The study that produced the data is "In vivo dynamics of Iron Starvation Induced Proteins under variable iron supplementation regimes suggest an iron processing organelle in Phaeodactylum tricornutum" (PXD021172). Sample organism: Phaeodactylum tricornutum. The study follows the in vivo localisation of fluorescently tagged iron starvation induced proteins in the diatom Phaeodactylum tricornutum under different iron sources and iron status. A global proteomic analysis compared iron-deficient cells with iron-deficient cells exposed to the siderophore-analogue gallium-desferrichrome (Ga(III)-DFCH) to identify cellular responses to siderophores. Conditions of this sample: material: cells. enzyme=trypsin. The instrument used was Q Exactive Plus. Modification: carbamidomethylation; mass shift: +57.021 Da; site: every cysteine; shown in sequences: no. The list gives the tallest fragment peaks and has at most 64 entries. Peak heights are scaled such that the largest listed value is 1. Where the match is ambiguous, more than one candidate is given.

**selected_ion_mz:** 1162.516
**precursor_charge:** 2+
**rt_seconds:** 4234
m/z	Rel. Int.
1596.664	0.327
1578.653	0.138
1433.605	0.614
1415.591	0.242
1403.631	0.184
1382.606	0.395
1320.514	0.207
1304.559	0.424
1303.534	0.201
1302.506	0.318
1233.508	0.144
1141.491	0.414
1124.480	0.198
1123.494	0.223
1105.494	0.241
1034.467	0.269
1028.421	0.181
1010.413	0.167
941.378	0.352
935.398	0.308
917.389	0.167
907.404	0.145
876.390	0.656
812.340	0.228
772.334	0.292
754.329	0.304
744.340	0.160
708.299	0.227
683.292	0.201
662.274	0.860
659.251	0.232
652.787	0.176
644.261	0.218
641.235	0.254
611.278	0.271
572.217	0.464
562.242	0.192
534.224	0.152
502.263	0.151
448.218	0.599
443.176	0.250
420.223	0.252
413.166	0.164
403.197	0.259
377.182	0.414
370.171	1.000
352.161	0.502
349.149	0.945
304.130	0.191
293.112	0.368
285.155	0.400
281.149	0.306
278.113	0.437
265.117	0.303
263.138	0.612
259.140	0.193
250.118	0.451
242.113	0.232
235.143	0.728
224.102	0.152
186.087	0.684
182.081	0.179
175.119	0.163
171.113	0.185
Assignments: 182.081 is y1 +Y | 281.149 is y2 +V | 293.112 is b2 +YE | 534.224 is b5 +PGS | 662.274 is b6 +Q | 1320.514 is b12 | 1433.605 is b13 +L | 1596.664 is b14 +Y | 263.138 is y2-H2O | 644.261 is b6-H2O | 1302.506 is b12-H2O | 1415.591 is b13-H2O | 1578.653 is b14-H2O | 265.117 is a2 | 224.102 is internal PGS-H2O | 242.113 is internal PGS | 285.155 is internal VAN | 349.149 is internal ANY | 370.171 is internal PGSQ | 377.182 is internal NYV | 443.176 is internal PSEE | 448.218 is internal YVAN | 572.217 is internal PSEEE | 659.251 is internal PSEEES
Ranked matches:
#1 YEPGSQPSEEESLYVANYVY (90%)
Elemental formula: C105H146N22O38; Matched intensity: 46%; Cleavages seen: 8 of 19; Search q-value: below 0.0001; Protein match: Fructose-bisphosphate aldolase (PTTT1_LOCUS32961, A0A8J9TRB0); Stretches of unproven order: Y1-E2, P3-S5, P7-S12, V15-Y18